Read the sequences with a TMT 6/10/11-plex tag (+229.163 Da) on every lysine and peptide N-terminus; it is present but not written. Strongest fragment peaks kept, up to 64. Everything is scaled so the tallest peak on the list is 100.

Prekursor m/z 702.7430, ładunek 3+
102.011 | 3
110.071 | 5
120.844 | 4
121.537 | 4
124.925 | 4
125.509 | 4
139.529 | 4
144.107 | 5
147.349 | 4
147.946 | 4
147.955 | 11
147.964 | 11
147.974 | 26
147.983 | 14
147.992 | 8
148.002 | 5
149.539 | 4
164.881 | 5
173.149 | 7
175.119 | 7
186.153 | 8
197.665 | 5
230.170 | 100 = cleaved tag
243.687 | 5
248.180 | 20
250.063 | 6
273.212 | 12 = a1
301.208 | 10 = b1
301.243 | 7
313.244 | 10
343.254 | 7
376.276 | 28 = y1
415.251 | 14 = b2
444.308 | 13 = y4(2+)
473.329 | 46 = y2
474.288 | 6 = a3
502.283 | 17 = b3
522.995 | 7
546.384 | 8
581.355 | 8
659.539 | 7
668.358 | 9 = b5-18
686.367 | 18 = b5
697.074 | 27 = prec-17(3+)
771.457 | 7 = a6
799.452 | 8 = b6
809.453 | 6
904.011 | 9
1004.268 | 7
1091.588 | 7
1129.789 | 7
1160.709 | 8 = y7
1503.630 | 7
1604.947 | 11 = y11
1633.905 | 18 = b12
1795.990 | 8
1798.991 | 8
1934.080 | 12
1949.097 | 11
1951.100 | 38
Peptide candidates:
* ANSPSLFGSEGKPK - 99%
Theoretical neutral mass: 2105.2089 Da
Precursor error: -0.8 ppm
Backbone bonds with an ion: 9 of 13
Neutral mass: 2105.207 Da
Stretches of unproven order: P4-S5, G8-E10, G11-K12

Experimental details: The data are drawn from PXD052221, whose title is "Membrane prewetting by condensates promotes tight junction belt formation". Sampled organism(s): Canis lupus familiaris. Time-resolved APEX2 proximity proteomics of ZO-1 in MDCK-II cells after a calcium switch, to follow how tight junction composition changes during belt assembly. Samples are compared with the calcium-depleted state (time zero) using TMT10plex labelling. Experimental condition: strain: MDCK-II. Peptides were produced with trypsin as the protease. Instrument for these spectra: Orbitrap Fusion Lumos.